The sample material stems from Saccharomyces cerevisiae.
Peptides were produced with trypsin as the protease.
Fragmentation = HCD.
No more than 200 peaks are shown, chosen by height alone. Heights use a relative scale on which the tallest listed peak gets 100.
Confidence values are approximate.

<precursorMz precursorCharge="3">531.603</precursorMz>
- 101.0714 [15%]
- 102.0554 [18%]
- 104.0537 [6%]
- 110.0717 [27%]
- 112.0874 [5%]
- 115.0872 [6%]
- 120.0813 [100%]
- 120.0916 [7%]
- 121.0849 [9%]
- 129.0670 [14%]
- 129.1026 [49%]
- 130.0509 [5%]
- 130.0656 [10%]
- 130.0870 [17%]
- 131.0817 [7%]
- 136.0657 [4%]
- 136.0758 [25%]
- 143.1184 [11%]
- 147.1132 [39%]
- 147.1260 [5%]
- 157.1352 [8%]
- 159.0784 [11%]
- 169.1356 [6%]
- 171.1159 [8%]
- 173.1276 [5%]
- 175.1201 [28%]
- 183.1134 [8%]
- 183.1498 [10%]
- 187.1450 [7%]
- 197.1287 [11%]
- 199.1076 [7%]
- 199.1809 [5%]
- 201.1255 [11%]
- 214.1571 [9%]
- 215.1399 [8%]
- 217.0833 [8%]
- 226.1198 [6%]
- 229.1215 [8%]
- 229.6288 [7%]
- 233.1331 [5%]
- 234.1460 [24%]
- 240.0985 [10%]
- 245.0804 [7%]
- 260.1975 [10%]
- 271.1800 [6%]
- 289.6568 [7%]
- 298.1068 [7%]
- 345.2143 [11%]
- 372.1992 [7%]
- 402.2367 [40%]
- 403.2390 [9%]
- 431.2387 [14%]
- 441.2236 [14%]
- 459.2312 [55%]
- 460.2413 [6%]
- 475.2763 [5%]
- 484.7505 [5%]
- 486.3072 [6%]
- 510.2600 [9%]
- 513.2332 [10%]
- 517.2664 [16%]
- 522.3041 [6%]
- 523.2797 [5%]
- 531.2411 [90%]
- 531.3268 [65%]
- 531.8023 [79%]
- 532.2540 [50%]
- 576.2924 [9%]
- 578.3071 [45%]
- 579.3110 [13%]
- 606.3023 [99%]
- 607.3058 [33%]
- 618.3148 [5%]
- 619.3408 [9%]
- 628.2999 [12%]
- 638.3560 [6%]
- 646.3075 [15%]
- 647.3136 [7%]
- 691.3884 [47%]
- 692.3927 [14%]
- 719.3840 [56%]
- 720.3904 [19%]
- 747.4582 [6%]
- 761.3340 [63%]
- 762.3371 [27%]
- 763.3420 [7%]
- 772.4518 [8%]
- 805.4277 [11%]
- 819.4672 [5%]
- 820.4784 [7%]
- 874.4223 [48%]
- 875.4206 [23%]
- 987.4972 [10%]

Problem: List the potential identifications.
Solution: RTNSFILDEN[Deamidated]GPTK
Assignment confidence: 99%
Runners-up: none close

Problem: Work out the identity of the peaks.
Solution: 147.1132 (y1), 345.2143 (y3), 402.2367 (y4), 517.2664 (y5), 646.3075 (y6), 761.3340 (y7), 874.4223 (y8), 987.4972 (y9), 372.1992 (b3), 459.2312 (b4), 606.3023 (b5), 719.3840 (b6), 129.1026 (y1-H2O), 130.0870 (y1-NH3), 628.2999 (y6-H2O), 441.2236 (b4-H2O), 431.2387 (a4), 578.3071 (a5), 691.3884 (a6), 199.1076 (PT internal), 102.0554 (imm(E)), 112.0874 (imm(R-NH3)), 120.0813 (imm(F)), 121.0849 (imm(F) isotope), 403.2390 (y4 isotope), 579.3110 (a5 isotope), 607.3058 (b5 isotope), 647.3136 (y6 isotope), 692.3927 (a6 isotope), 720.3904 (b6 isotope), 762.3371 (y7 isotope), 763.3420 (y7 2nd isotope), 875.4206 (y8 isotope)

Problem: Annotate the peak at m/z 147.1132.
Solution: Assignment for m/z 147.1132: y1, i.e. the last residue (K), charge 1+.

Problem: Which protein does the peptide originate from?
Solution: Large ribosomal subunit protein uL24m (MRPL40, P36534), residues 89 to 102.

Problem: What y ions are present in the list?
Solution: y1, y3, y4, y5, y6, y7, y8 and y9.

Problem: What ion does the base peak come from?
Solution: The ion observed at m/z 120.0813 is imm(F). It represents the immonium ion of phenylalanine.